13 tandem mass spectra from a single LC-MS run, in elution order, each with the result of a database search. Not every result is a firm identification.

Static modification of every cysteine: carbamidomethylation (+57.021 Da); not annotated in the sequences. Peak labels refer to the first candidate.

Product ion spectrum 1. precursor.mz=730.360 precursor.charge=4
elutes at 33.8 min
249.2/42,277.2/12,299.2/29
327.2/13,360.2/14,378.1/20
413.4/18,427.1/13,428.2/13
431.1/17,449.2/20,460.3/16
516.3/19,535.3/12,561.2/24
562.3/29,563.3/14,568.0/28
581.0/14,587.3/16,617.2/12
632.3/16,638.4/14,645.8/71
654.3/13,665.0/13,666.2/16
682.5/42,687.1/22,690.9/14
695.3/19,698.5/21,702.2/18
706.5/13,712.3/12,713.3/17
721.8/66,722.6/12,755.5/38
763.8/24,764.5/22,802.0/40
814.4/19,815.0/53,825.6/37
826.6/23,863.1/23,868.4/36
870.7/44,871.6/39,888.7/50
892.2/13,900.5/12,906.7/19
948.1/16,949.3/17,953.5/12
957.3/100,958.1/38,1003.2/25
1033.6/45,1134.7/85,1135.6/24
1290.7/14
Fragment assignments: 299.2: b_4-H2O; 427.1: b_5-H2O; 516.3: b_6; 581.0: y_10²⁺; 587.3: b_7; 702.2: b_8; 764.5: y_7-H2O; 802.0: y_22³⁺; 825.6: y_23³⁺; 868.4: y_24³⁺; 1003.2: y_18²⁺
Proposed peptide: ASSAQAADPDSEKSVVNTSYQGNIHLTK, 90%
Intensity explained: 16%
Residues whose order the peaks leave open: A1-A4, P9-D10, S11-T18, S19-K28

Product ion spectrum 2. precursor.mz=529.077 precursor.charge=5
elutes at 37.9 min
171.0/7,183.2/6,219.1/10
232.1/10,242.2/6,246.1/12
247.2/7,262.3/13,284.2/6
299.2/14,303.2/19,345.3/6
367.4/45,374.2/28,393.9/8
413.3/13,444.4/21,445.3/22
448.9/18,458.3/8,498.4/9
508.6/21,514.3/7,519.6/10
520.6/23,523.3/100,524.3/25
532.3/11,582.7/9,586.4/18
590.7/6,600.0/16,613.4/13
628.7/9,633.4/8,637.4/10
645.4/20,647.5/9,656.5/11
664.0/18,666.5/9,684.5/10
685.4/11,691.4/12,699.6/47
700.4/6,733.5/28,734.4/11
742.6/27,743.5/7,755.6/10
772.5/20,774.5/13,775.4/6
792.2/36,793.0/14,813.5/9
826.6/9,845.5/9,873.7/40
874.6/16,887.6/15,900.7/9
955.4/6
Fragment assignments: 219.1: a_2; 262.3: y_4²⁺; 367.4: y_6²⁺; 448.9: y_7²⁺; 514.3: b_5-H2O; 523.3: y_4; 524.3: y_4 isotope; 532.3: b_5; 733.5: y_6 or b_14-H2O²⁺; 742.6: b_14²⁺; 772.5: b_7-NH3; 792.2: b_15²⁺; 873.7: b_16²⁺; 955.4: b_17²⁺
Proposed peptide: FVTALKEEHQVGSGVYYPIPNHR, 90%
Intensity explained: 38%
Residues whose order the peaks leave open: F1-L5, K6-G14, P18-I19, P20-R23

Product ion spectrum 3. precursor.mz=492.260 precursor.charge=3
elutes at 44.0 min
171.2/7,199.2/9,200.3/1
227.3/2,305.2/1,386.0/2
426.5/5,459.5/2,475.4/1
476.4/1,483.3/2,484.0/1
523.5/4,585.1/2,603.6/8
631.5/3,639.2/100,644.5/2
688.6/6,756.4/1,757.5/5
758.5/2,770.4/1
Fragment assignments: 171.2: a_2; 199.2: b_2; 426.5: y_10³⁺; 523.5: y_8²⁺; 603.6: y_9²⁺; 639.2: y_10²⁺; 688.6: y_11²⁺; 770.4: y_6
Proposed peptide: VVACFQPHLFTR, 90%
Intensity explained: 83%
Residues whose order the peaks leave open: F5-Q6, P7-R12

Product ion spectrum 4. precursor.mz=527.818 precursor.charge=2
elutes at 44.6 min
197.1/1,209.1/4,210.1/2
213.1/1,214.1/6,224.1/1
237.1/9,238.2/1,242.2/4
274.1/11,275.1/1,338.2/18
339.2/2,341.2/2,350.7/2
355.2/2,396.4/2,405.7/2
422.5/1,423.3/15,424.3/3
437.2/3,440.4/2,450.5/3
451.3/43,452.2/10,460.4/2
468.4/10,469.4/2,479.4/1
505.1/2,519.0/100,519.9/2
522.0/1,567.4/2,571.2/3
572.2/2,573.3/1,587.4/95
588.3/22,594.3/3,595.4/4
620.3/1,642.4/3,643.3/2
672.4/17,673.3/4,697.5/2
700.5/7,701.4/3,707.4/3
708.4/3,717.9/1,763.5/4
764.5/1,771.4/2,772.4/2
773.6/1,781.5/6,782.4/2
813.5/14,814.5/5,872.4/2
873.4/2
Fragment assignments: 214.1: a_2; 242.2: b_2; 274.1: y_2; 338.2: b_3-NH3; 355.2: b_3; 440.4: a_4; 450.5: b_4-H2O; 451.3: b_4-NH3; 452.2: b_4-NH3 isotope; 468.4: b_4; 469.4: b_4 isotope; 519.0: precursor-H2O²⁺; 587.4: y_5; 588.3: y_5 isotope; 700.5: y_6; 701.4: y_6 isotope; 763.5: b_7-H2O; 781.5: b_7; 782.4: b_7 isotope; 813.5: y_7; 814.5: y_7 isotope
Proposed peptide: QILLPTDVR, 99%
Intensity explained: 75%
Residues whose order the peaks leave open: Q1-I2, P5-D7, V8-R9

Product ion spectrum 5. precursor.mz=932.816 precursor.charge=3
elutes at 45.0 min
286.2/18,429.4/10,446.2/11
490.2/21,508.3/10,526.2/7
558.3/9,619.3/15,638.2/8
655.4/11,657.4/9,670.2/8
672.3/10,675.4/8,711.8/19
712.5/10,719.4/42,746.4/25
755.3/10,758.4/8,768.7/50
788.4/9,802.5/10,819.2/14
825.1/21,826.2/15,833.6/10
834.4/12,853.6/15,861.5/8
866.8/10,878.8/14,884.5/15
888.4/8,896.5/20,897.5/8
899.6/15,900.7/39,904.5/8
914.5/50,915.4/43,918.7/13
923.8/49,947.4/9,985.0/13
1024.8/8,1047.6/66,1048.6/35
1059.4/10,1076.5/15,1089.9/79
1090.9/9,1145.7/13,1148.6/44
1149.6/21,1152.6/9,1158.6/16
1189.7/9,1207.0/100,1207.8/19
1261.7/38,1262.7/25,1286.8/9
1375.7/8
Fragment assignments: 286.2: b_3; 619.3: b_6 or y_16³⁺; 711.8: b_14²⁺; 768.7: b_15²⁺; 825.1: b_16²⁺; 884.5: y_15²⁺; 923.8: b_18²⁺; 1047.6: y_8; 1048.6: y_8 isotope; 1089.9: y_19²⁺; 1148.6: y_9; 1149.6: y_9 isotope; 1207.0: y_21²⁺; 1261.7: y_10; 1262.7: y_10 isotope
Proposed peptide: GVEVPHPLISANAHIITPYHQTMDR, 90%
Intensity explained: 46%
Residues whose order the peaks leave open: G1-E3, P5-H6, P7-S10, A11-H14, Y19-R25

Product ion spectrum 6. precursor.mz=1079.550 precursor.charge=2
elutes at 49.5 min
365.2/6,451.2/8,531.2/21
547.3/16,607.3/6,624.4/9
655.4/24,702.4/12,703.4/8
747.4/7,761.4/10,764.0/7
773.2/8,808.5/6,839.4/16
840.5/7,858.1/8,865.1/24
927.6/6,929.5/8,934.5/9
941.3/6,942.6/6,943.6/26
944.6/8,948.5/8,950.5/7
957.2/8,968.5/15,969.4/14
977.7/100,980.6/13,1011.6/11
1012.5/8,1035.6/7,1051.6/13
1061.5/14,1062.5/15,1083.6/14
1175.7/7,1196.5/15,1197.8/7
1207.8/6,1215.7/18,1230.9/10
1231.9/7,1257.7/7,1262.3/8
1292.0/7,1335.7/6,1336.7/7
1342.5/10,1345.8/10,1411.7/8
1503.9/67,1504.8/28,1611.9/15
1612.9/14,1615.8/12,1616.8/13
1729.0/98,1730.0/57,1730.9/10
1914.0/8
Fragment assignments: 547.3: y_5; 655.4: b_6; 747.4: y_7; 865.1: y_16²⁺; 943.6: y_9; 944.6: y_9 isotope; 957.2: b_18²⁺; 977.7: y_18²⁺; 1175.7: y_11; 1215.7: b_11; 1335.7: y_12; 1336.7: y_12 isotope; 1411.7: b_13; 1503.9: y_14; 1504.8: y_14 isotope; 1611.9: b_15; 1612.9: b_15 isotope; 1729.0: y_16; 1730.0: y_16 isotope
Proposed peptide: GFPKPQPACTMPVAEGMIVK, 99%
Intensity explained: 55%
Residues whose order the peaks leave open: G1-F2, P3-K4, P5-Q6, P7-A8, T10-M11, P12-V13, A14-E15, G16-I18, V19-K20

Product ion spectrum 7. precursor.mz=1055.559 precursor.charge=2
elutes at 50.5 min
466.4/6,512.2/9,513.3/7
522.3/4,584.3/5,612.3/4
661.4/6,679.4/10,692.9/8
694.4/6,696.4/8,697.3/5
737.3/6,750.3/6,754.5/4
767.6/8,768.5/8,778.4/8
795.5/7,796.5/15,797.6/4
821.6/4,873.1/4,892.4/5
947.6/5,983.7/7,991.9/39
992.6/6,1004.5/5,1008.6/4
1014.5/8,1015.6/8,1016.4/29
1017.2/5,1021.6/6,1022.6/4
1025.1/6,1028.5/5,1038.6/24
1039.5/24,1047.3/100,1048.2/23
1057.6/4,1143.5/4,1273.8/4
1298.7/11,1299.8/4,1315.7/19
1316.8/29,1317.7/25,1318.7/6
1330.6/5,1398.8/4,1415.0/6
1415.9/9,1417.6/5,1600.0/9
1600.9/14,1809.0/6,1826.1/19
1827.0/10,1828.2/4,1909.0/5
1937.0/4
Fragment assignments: 512.2: b_4; 661.4: y_6; 679.4: b_6-NH3; 696.4: b_6; 767.6: a_7; 778.4: b_7-NH3; 795.5: b_7; 892.4: b_8; 947.6: y_9; 1004.5: y_10; 1298.7: y_13-NH3; 1299.8: y_13-NH3 isotope; 1315.7: y_13; 1330.6: b_13-H2O
Proposed peptide: ERPEAIVPTLGGQTGLNMAR, 90%
Intensity explained: 16%
Residues whose order the peaks leave open: E1-E4, A5-I6, T9-L10, G12-T14, G15-R20

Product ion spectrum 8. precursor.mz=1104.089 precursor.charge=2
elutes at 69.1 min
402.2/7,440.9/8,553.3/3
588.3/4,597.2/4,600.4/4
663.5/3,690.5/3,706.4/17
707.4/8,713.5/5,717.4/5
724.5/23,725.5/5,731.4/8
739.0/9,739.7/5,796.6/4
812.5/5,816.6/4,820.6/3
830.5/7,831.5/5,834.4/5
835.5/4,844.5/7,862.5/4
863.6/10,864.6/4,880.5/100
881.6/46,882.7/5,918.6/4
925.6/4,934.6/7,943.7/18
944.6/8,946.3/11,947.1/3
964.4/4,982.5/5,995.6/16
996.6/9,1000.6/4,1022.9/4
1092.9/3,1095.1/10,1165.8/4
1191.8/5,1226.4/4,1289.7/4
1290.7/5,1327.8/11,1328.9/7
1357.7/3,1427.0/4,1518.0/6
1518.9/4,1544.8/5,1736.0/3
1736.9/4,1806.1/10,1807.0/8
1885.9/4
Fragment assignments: 402.2: y_3; 553.3: y_5-NH3; 588.3: a_5; 713.5: b_6-H2O; 731.4: b_6; 739.0: y_14²⁺; 796.6: y_15²⁺; 816.6: a_7; 844.5: b_7; 862.5: y_8-H2O; 863.6: y_8-NH3; 864.6: y_8-NH3 isotope; 880.5: y_8; 881.6: y_8 isotope; 925.6: b_8-H2O; 943.7: b_8; 944.6: b_8 isotope; 995.6: y_9; 996.6: y_9 isotope; 1000.6: b_9; 1095.1: precursor-H2O²⁺; 1327.8: b_12; 1328.9: b_12 isotope; 1806.1: b_17; 1807.0: b_17 isotope
Proposed peptide: LLELFDLVGPDDPNVAPARR, 90%
Intensity explained: 60%
Residues whose order the peaks leave open: L1-F5, P10-D11, P13-P17, A18-R20

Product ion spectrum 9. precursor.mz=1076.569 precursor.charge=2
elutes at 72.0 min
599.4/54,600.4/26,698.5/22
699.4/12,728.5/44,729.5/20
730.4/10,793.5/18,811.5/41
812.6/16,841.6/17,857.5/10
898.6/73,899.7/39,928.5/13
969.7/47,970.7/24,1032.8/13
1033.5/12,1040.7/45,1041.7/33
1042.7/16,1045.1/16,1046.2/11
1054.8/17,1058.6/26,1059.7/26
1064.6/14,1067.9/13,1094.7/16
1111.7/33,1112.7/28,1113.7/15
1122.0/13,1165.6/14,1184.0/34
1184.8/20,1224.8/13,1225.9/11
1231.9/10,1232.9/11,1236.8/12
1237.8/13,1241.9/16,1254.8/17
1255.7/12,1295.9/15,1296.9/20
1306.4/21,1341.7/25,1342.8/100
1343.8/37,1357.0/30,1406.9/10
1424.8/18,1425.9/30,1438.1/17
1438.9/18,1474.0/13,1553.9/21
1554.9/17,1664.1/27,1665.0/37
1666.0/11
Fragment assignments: 599.4: y_5; 600.4: y_5 isotope; 728.5: y_6 or b_8; 841.6: y_7; 857.5: b_9; 898.6: y_8; 899.7: y_8 isotope; 928.5: b_10; 969.7: y_9; 970.7: y_9 isotope; 1040.7: y_10; 1067.9: precursor-H2O²⁺; 1094.7: b_12-H2O or y_11-NH3; 1111.7: y_11; 1165.6: b_13-H2O; 1224.8: y_12; 1225.9: y_12 isotope; 1236.8: b_14-H2O; 1254.8: b_14; 1255.7: b_14 isotope; 1295.9: y_13; 1406.9: b_16-H2O or y_14-H2O; 1424.8: b_16 or y_14; 1553.9: b_17; 1554.9: b_17 isotope; 1664.1: y_17
Proposed peptide: AGTQMPAAEALAAAGLEPITLR, 90%
Intensity explained: 43%
Residues whose order the peaks leave open: A1-M5, P6-E9, L16-E17, P18-R22

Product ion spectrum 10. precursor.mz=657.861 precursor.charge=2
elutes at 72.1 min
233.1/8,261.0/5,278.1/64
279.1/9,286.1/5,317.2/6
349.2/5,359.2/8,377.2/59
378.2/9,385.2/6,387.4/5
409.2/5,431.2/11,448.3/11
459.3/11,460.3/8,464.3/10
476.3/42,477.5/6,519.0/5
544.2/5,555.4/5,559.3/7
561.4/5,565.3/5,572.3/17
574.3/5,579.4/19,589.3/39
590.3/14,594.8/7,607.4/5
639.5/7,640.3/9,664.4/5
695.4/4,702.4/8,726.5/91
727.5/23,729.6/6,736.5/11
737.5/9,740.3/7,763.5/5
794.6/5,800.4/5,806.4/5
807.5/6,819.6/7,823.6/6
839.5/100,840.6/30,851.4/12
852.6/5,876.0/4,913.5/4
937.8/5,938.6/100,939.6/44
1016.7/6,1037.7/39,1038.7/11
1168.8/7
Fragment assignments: 278.1: b_2; 317.2: y_3; 349.2: a_3; 359.2: b_3-H2O; 377.2: b_3; 378.2: b_3 isotope; 448.3: a_4; 459.3: b_4-NH3; 464.3: y_4; 476.3: b_4; 477.5: b_4 isotope; 572.3: b_5-NH3; 579.4: y_5; 589.3: b_5; 590.3: b_5 isotope; 726.5: y_6; 727.5: y_6 isotope; 736.5: b_6; 839.5: y_7; 840.6: y_7 isotope; 851.4: b_7; 852.6: b_7 isotope; 938.6: y_8; 939.6: y_8 isotope; 1037.7: y_9; 1038.7: y_9 isotope; 1168.8: b_10
Proposed peptide: YNVVLFDFGLK, 99%
Intensity explained: 78%
Residues whose order the peaks leave open: Y1-N2, G9-L10

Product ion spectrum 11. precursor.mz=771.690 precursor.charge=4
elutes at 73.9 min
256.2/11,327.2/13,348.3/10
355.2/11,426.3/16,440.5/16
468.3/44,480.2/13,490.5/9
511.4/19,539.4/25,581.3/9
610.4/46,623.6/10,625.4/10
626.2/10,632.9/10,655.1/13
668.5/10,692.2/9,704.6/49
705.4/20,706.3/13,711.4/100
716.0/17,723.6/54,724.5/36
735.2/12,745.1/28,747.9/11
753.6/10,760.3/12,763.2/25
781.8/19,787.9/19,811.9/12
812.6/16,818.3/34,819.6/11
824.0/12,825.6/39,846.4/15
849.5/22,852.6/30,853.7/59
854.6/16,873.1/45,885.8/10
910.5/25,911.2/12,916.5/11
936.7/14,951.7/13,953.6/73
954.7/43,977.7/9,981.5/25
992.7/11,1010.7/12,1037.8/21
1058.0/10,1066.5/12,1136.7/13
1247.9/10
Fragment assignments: 256.2: b_3; 468.3: b_5; 511.4: a_6; 539.4: b_6; 581.3: y_5; 610.4: b_7; 655.1: y_12²⁺; 704.6: y_13²⁺; 711.4: y_21³⁺; 723.6: b_8; 745.1: y_22³⁺; 818.3: y_15²⁺; 825.6: y_24³⁺; 849.5: y_25³⁺; 852.6: b_9; 853.7: y_16²⁺; 873.1: y_26³⁺; 953.6: b_10 or y_18²⁺; 992.7: b_11-H2O; 1010.7: b_11; 1037.8: y_20²⁺
Proposed peptide: AALVLAALETGPASLANLVQTTGLARPTAHR, 99%
Intensity explained: 54%
Residues whose order the peaks leave open: A1-L3, V4-L5, P12-L15, N17-L18, Q20-R26, P27-R31

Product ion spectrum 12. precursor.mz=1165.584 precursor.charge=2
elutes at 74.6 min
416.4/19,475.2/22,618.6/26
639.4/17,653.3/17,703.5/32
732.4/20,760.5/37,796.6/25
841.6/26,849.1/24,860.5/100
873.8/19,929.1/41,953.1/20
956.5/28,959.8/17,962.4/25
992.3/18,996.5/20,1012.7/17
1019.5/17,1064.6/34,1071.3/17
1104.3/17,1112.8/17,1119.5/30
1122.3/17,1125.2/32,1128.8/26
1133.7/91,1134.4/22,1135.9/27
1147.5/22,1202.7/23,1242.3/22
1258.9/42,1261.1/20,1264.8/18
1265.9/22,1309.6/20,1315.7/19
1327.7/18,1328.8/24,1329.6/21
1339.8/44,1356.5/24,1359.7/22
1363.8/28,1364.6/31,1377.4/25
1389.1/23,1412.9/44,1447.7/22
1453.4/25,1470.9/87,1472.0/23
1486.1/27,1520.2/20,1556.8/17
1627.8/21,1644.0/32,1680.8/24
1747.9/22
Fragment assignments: 475.2: b_4; 860.5: y_7; 1128.8: y_9; 1202.7: b_11; 1328.8: y_11; 1339.8: b_12; 1470.9: b_13; 1472.0: b_13 isotope; 1556.8: y_13; 1644.0: y_14
Proposed peptide: VFLDIVSEVAEHMPLQM(ox)EAR, 90%
Intensity explained: 23%
Residues whose order the peaks leave open: V1-D4, I5-V6, E8-V9, A10-E11, P14-R20

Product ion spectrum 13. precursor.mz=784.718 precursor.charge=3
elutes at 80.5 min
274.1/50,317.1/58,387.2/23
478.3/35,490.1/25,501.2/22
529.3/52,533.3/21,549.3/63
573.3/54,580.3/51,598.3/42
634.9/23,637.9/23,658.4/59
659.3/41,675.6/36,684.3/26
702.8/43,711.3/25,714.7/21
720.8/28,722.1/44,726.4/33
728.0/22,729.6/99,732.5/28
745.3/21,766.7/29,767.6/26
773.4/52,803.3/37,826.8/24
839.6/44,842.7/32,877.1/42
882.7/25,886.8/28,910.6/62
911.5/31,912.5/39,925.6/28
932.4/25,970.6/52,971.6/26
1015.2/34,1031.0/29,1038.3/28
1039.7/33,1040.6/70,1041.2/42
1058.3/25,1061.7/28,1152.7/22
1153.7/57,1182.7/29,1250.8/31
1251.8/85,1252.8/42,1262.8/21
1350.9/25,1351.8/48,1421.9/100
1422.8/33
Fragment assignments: 274.1: y_2; 387.2: y_3; 478.3: b_4; 549.3: b_5; 573.3: y_4; 634.9: y_11-H2O²⁺; 684.3: y_5-H2O; 773.4: y_6; 886.8: y_7; 1031.0: b_19-H2O²⁺
Proposed peptide: M(ox)AQMAPEGFSLATDIAEWLVR, 70%; else MAQM(ox)APEGFSLATDIAEWLVR, 30%
The peaks do not settle the modification site.

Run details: Source organism: Cutibacterium granulosum DSM 20700. Protein cleavage by trypsin. The mass spectrometer used was Orbitrap Fusion Lumos, with CID as the fragmentation method. Expect fragment mass errors of up to 0.5 m/z.